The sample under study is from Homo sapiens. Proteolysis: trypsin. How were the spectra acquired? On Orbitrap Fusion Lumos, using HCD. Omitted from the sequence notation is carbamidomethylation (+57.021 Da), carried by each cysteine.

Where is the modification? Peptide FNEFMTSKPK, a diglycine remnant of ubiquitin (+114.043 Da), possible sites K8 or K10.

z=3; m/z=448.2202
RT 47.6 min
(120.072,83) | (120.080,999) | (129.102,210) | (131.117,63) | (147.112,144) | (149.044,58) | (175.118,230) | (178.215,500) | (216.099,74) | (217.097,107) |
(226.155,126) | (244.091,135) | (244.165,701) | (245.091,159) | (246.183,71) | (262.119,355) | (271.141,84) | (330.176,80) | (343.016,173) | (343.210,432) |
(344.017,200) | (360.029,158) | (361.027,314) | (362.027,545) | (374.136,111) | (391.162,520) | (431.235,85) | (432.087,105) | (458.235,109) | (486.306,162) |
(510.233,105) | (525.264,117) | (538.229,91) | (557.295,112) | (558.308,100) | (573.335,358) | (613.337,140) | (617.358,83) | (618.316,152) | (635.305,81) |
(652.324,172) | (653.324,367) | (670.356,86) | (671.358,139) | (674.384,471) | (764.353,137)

y1 at 147.112 and y2 at 244.165 can be explained by K8 but not by K10. Site assignment: K8 (FNEFMTSK[+114.0429]PK).

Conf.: 99%
Marked peaks:
120.08,Imm-F
244.17,y2
391.16,b3
674.38,y5
573.34,y4
262.12,b2
129.10,y1-H2O
486.31,y3
245.09,b2-NH3
147.11,y1
244.09,internal-NE
226.16,y2-H2O
374.14,b3-NH3
510.23,a4
538.23,b4
330.18,internal-SK[+114.0429]
216.10,internal-NE-CO